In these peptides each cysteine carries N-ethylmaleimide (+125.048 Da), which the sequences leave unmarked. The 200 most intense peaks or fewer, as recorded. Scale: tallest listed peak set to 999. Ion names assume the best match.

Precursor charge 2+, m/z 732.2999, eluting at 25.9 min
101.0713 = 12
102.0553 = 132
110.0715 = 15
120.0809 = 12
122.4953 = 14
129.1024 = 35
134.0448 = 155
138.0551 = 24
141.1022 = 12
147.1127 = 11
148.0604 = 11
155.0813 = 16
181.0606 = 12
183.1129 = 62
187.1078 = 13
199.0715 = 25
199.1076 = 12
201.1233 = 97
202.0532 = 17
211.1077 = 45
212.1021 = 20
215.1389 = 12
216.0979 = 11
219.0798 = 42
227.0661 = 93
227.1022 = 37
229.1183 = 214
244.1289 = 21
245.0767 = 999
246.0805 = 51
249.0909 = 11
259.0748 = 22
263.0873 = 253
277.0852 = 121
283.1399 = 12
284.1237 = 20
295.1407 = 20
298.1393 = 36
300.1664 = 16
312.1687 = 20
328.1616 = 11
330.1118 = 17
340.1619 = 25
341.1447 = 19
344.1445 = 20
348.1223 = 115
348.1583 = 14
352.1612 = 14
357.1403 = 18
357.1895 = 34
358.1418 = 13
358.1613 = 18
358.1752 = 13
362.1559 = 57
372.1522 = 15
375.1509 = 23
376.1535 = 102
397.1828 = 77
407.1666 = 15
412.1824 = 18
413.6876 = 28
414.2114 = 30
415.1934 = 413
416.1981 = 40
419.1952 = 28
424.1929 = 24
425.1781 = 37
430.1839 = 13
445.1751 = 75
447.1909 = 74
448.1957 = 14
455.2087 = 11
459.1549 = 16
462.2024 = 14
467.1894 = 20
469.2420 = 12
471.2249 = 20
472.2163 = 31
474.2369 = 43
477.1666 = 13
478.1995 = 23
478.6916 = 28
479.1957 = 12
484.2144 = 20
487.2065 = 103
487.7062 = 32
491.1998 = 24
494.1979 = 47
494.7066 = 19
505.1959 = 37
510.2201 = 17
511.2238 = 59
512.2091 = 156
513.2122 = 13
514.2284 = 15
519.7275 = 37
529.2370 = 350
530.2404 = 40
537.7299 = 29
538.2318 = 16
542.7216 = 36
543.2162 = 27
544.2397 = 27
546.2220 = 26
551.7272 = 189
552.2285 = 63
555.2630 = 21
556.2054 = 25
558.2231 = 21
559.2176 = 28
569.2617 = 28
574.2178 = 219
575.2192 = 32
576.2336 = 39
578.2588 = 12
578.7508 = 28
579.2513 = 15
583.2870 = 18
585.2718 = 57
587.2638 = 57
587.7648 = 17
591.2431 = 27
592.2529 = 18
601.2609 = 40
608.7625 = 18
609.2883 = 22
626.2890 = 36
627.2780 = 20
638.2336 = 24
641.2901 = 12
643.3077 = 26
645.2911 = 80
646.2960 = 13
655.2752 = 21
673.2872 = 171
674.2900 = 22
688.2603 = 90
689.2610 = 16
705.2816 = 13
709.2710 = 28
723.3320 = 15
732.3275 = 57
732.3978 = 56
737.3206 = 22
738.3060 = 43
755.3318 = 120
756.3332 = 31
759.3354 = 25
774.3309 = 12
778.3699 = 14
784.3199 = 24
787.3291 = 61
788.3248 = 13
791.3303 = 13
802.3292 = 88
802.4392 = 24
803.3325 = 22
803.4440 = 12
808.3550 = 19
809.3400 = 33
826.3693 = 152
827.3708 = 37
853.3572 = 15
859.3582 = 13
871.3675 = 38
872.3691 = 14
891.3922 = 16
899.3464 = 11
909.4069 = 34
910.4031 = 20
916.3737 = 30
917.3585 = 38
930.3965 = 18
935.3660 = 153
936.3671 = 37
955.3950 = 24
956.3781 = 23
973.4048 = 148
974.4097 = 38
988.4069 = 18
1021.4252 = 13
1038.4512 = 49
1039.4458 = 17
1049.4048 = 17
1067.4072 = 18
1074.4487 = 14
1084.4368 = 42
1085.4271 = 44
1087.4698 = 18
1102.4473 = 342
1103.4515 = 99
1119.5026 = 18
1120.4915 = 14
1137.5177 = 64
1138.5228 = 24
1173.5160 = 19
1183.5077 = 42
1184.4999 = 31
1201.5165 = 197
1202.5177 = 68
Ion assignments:
- 134.0448: y1
- 263.0873: y2
- 362.1559: y3
- 491.1998: y4
- 638.2336: y5
- 709.2710: y6
- 935.3660: y8
- 1049.4048: y9
- 415.1934: b3
- 529.2370: b4
- 626.2890: b5
- 755.3318: b6
- 826.3693: b7
- 413.6876: b7²⁺
- 973.4048: b8
- 487.2065: b8²⁺
- 1102.4473: b9
- 551.7272: b9²⁺
- 1201.5165: b10
- 601.2609: b10²⁺
- 245.0767: y2-H2O
- 344.1445: y3-H2O
- 871.3675: y8-CH4SO
- 917.3585: y8-H2O
- 397.1828: b3-H2O
- 511.2238: b4-H2O
- 512.2091: b4-NH3
- 737.3206: b6-H2O
- 738.3060: b6-NH3
- 808.3550: b7-H2O
- 809.3400: b7-NH3
- 909.4069: b8-CH4SO
- 955.3950: b8-H2O
- 956.3781: b8-NH3
- 478.1995: b8-H2O²⁺
- 478.6916: b8-NH3²⁺
- 1038.4512: b9-CH4SO
- 1084.4368: b9-H2O
- 1085.4271: b9-NH3
- 542.7216: b9-H2O²⁺
- 543.2162: b9-NH3²⁺
- 1137.5177: b10-CH4SO
- 1183.5077: b10-H2O
- 1074.4487: a9
- 1173.5160: a10
- 199.1076: int. PE-CO
- 201.1233: int. EV-CO
- 211.1077: int. EV-H2O
- 212.1021: int. NP
- 219.0798: int. AM[Oxidation]
- 227.1022: int. PE
- 229.1183: int. EV
- 249.0909: int. M[Oxidation]E-CO
- 259.0748: int. M[Oxidation]E-H2O
- 277.0852: int. M[Oxidation]E
- 298.1393: int. PEA
- 300.1664: int. GK[GG]
- 330.1118: int. EAM[Oxidation]-H2O
- 341.1447: int. NPE
- 348.1223: int. EAM[Oxidation]
- 357.1895: int. K[GG]N
- 358.1418: int. M[Oxidation]EV-H2O
- 358.1613: int. EVE
- 376.1535: int. M[Oxidation]EV
- 412.1824: int. NPEA
- 414.2114: int. GK[GG]N
- 445.1751: int. PEAM[Oxidation]
- 447.1909: int. AM[Oxidation]EV
- 477.1666: int. EAM[Oxidation]E
- 505.1959: int. M[Oxidation]EVE
- 574.2178: int. PEAM[Oxidation]E
- 583.2870: int. K[GG]NPE
- 673.2872: int. PEAM[Oxidation]EV
- 102.0553: imm. E
- 246.0805: y2-H2O iso1
- 416.1981: b3 iso1
- 448.1957: int. AM[Oxidation]EV iso1
- 479.1957: b8-NH3²⁺ iso1
- 487.7062: b8²⁺ iso1
- 513.2122: b4-NH3 iso1
- 530.2404: b4 iso1
- 552.2285: b9²⁺ iso1
- 575.2192: int. PEAM[Oxidation]E iso1
- 674.2900: int. PEAM[Oxidation]EV iso1
- 756.3332: b6 iso1
- 827.3708: b7 iso1
- 872.3691: y8-CH4SO iso1
- 910.4031: b8-CH4SO iso1
- 936.3671: y8 iso1
- 974.4097: b8 iso1
- 1039.4458: b9-CH4SO iso1
- 1103.4515: b9 iso1
- 1138.5228: b10-CH4SO iso1
- 1202.5177: b10 iso1
Interpretation: DGK[GG]NPEAM[Oxidation]EVED
Confidence: 99%
Mods: a diglycine remnant of ubiquitin on K3 and oxidation on M8
Molecular formula: C57H90N16O27S
Theoretical neutral mass: 1462.5882 Da
Precursor error: -2.0 ppm
Bond coverage: 9 of 11
Precursor neutral mass: 1462.585 Da

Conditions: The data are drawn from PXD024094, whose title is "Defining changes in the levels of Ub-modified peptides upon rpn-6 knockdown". The sample was sourced from Caenorhabditis elegans. The sample: material: whole worms; genotype: wild type; time: day 5 of adulthood; extract: diGly (K-ε-GG) peptide enrichment; treatment: vector RNAi (control). Protease: trypsin. The fragmentation method was HCD, and the measurements were made on Q Exactive HF.